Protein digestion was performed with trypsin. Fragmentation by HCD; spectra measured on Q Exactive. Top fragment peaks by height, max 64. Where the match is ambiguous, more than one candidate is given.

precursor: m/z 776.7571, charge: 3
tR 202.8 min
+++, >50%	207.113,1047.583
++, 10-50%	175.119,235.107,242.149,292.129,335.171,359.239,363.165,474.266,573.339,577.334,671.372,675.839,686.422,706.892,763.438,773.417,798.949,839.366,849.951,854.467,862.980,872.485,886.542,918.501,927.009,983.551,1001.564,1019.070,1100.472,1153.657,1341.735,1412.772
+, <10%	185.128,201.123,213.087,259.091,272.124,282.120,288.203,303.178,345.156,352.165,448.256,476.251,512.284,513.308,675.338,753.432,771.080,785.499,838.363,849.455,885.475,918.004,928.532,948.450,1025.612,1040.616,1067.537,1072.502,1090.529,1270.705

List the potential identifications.
SFGAIQQALAPDKDTVLVDALR
Probability correct: 0.99

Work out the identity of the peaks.
y1 at 175.12; y2 at 288.20; y3 at 359.24; y4 at 474.27; y5 at 573.34; y6 at 686.42; y8 at 886.54; y9 at 1001.56; y12 at 1341.74; y12 2+ at 671.37; y13 at 1412.77; y13 2+ at 706.89; y14 2+ at 763.44; y15 2+ at 798.95; y16 2+ at 862.98; y17 2+ at 927.01; y18 2+ at 983.55; y19 2+ at 1019.07; y20 2+ at 1047.58; b2 at 235.11; b3 at 292.13; b4 at 363.17; b5 at 476.25; y16-NH3 2+ at 854.47; y17-H2O 2+ at 918.00; y17-NH3 2+ at 918.50; b4-H2O at 345.16; a2 at 207.11; a4 at 335.17; a5 at 448.26; p-NH3 3+ at 771.08; internal AI at 185.13; internal TV at 201.12; internal PD at 213.09; internal IQ at 242.15
Another precursor seems to contribute: AAEEPALVELLDQR/2 at m/z 777.41, with b3 at 272.12; y2 at 303.18; y6 at 773.42; y7 at 872.49; y10 at 1153.66